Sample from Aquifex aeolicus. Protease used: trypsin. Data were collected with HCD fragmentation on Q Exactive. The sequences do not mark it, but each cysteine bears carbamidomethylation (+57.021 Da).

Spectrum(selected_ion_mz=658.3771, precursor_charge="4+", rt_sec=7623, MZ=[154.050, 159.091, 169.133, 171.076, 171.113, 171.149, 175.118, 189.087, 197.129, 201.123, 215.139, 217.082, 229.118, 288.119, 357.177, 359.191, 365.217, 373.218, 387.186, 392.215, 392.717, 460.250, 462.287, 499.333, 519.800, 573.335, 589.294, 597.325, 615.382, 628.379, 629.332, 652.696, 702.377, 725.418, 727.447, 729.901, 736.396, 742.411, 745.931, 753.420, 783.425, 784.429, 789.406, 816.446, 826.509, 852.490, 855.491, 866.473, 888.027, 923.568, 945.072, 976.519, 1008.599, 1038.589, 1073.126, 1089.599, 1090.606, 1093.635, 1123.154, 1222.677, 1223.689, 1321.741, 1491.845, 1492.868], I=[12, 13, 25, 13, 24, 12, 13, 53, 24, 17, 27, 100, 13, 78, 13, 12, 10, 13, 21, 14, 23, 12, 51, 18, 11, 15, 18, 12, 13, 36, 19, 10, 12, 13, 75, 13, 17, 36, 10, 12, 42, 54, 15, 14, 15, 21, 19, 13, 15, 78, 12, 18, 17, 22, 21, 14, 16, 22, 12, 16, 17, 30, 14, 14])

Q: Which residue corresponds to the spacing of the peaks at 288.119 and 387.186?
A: With a residue mass of 99.068, valine (V) matches the gap of 99.067.

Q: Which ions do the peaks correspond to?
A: y(4) (499.333); y(5) (628.379); y(6) (727.447); y(7) (826.509); y(8) (923.568); y(8)^2 (462.287); y(9) (1038.589); y(9)^2 (519.800); y(16)^2 (888.027); y(18)^2 (1008.599); y(19)^2 (1073.126); b(2) (217.082); b(3) (288.119); b(4) (387.186); a(2) (189.087); a(4) (359.191); internal-PV-CO (169.133); internal-AV (171.113); internal-PV (197.129); internal-VE-CO (201.123); internal-VE (229.118); internal-VEQ (357.177); internal-PTGLLD (597.325)

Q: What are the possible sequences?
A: SEAVVEQIVRPTGLLDPVVEVRPK
Reliability: 0.99
Alternative assignments: none close